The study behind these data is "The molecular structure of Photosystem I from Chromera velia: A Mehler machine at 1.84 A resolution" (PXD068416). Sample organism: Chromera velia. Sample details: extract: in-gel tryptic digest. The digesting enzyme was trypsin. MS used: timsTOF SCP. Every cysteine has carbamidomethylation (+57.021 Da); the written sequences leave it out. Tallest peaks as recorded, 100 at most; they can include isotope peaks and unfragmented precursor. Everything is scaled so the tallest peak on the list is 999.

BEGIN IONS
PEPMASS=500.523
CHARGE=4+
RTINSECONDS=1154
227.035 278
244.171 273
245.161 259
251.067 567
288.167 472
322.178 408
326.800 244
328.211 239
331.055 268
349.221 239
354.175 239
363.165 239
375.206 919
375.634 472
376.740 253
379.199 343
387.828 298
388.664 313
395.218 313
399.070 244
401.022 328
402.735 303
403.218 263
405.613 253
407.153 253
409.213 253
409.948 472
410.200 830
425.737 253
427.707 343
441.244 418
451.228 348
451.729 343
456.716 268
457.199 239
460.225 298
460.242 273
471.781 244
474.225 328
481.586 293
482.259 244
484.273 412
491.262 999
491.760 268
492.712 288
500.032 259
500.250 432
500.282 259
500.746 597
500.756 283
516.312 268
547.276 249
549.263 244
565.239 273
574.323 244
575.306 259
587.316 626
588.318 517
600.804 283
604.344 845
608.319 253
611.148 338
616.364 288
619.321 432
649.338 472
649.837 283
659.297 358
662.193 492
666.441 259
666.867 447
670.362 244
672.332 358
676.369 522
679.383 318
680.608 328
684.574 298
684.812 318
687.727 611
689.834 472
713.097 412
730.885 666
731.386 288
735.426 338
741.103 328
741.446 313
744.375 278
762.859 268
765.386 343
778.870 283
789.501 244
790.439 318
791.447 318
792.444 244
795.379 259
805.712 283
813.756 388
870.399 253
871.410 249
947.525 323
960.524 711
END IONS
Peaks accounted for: 322.178 (y6-NH3++), 349.221 (a3), 375.206 (y3), 482.259 (y9-H2O++), 491.262 (b4), 547.276 (y10-NH3++), 587.316 (b5-NH3), 604.344 (b5)
Rank 1: KTFNLVVSEPSHTAIMPK (prob. 90%)
Modified residues: none; Chemical formula: C90H147N23O26S; Monoisotopic mass: 1998.0608 Da; Precursor neutral mass: 1998.063 Da